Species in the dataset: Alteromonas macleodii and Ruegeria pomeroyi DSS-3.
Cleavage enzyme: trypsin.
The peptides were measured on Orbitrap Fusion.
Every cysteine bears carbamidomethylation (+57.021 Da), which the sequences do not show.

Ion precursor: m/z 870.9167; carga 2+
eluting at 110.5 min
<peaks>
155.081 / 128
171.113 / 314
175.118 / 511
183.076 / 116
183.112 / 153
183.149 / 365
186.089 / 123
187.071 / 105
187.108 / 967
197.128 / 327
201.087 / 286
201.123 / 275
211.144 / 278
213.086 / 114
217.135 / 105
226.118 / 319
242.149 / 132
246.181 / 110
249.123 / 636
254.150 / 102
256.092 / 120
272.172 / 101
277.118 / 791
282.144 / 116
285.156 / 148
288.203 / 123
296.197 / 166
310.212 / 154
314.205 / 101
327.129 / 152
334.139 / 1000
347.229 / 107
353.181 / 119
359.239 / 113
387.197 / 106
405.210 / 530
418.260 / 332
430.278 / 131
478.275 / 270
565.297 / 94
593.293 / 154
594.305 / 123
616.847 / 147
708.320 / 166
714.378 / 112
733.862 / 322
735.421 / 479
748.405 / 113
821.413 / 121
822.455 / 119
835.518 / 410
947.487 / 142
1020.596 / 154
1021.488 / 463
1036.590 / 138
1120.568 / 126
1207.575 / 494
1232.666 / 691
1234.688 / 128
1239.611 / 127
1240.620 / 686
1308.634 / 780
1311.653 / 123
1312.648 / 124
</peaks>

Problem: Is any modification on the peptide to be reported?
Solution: No, none.

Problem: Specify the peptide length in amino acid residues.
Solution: Peptide length = 16 residues.

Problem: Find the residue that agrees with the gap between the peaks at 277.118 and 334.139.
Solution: The observed gap, 57.021, agrees with the residue mass of glycine (G), 57.021.

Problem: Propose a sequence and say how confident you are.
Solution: FEGVTSVEALDDMTVK
P(correct): 99%

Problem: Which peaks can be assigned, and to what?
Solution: [(334.139, "b3"), (277.118, "b2"), (1308.634, "y12"), (249.123, "a2"), (1207.575, "y11"), (1021.488, "y9"), (478.275, "y4"), (708.320, "y6"), (593.293, "y5"), (1120.568, "y10"), (821.413, "y7"), (246.181, "y2"), (347.229, "y3")]
Another precursor seems to contribute: AVALGAQHILLGDAEIVAAGGQENM[Oxidation]TLSPHAAALR/4 at m/z 871.21, with b2 171.113, y1 175.118, b3 242.149, y2 288.203, y3 359.239, y4 430.278, y7 735.421, b8 748.405, y8 822.455, y10 1036.590